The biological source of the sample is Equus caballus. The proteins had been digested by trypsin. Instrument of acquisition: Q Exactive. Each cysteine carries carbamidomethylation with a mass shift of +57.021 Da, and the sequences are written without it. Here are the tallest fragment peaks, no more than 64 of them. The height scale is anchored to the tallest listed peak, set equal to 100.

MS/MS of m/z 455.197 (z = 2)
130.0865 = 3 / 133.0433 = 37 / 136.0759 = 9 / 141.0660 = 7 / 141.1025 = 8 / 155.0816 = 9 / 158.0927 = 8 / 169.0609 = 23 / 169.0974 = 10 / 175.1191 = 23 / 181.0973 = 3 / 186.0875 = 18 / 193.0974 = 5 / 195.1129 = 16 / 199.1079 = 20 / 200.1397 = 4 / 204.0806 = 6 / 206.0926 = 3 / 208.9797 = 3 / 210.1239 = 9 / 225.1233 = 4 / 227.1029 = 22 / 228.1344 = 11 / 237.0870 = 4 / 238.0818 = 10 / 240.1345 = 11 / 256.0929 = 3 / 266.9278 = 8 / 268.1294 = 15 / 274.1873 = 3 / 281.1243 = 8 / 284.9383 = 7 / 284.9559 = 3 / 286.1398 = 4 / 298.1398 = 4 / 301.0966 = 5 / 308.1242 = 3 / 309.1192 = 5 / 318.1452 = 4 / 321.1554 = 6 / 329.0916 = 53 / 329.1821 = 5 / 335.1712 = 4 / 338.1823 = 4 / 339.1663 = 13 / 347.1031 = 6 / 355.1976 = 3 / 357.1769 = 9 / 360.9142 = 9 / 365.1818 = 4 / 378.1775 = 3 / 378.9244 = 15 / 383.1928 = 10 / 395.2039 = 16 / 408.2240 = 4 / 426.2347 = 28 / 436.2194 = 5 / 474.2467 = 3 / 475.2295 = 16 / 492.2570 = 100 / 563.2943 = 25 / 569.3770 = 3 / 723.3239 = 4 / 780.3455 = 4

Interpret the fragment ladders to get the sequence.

The precursor at m/z 455.197 with charge 2+ has a neutral mass of 908.379 Da.

y ladder from the C-terminus, baseline water + proton = 19.018:
y1 175.1191: +156.1013 = R
y2 338.1823: +163.0632 = Y
y3 395.2039: +57.0216 = G
y4 492.2570: +97.0531 = P
y5 563.2943: +71.0373 = A
y6 723.3239: +160.0296 = C(+57.02)
y7 780.3455: +57.0216 = G
Gap from the last y ion to MH+: 129.04 = E

The peptide comes out as EGCAPGYR, calculated mass 908.381 Da.

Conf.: very strong, 99%
Marked peaks: C(cam) immonium = 133.0433; Y immonium = 136.0759; internal AP-CO = 141.1025; internal PG = 155.0816; y1-NH3 = 158.0927; b2-H2O = 169.0609; internal AP = 169.0974; y1 = 175.1191; internal PGY = 318.1452; y2-NH3 = 321.1554; b3-H2O = 329.0916; y2 = 338.1823; b3 = 347.1031; y3-NH3 = 378.1775; y3 = 395.2039; y4-H2O = 474.2467; y4-NH3 = 475.2295; y4 = 492.2570; y5 = 563.2943; y6 = 723.3239; y7 = 780.3455